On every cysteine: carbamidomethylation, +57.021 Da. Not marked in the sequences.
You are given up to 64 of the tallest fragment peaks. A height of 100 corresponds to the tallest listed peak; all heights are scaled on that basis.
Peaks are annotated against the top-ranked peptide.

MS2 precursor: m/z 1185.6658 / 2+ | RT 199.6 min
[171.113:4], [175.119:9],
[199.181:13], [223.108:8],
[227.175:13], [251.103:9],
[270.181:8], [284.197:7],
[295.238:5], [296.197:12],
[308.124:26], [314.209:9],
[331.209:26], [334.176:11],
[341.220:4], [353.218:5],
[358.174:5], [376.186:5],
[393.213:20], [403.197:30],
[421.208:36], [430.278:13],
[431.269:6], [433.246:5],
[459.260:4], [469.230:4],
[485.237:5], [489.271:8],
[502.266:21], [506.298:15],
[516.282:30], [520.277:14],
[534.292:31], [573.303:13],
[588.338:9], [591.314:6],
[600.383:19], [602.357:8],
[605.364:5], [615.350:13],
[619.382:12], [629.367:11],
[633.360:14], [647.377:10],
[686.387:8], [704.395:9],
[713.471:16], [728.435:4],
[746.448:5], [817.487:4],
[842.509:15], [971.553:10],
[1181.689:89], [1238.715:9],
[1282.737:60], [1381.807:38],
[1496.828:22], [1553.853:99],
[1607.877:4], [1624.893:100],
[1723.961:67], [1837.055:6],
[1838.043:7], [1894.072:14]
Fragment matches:
175.119 → y_1
331.209 → y_3
430.278 → y_4
600.383 → y_6
713.471 → y_7
842.509 → y_8
971.553 → y_9
1181.689 → y_11
1282.737 → y_12
1381.807 → y_13
1496.828 → y_14
1553.853 → y_15
1624.893 → y_16
1723.961 → y_17
1837.055 → y_18
1894.072 → y_19
314.209 → b_3
534.292 → b_5
647.377 → b_6
746.448 → b_7
817.487 → b_8
633.360 → y_12-NH3^2+
1607.877 → y_16-NH3
296.197 → b_3-H2O
459.260 → b_4-H2O
516.282 → b_5-H2O
629.367 → b_6-H2O
728.435 → b_7-H2O
506.298 → a_5
619.382 → a_6
171.113 → internal-GI
270.181 → internal-GIV
284.197 → internal-IVA
334.176 → internal-YGI
341.220 → internal-GIVA
421.208 → internal-VTYG
433.246 → internal-YGIV
469.230 → internal-PIEE
1838.043 → y_18 isotope
Hits:
#1 LVTYGIVAGDVTPIEEIGLVGVR, probability 80%
#2 LVTYGIVAGDVTPIEEIGVIGVR, probability 20%
More than one sequence is compatible with the scan.
Observed mass: 2369.317 Da

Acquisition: Conditions of this sample: organism: Trichodesmium; material: colonies of mixed morphology; setting: open ocean surface, subtropical Atlantic; extract: SDS protein extract, tryptic digest. Enzyme used for proteolysis: trypsin. Instrument | Q Exactive HF.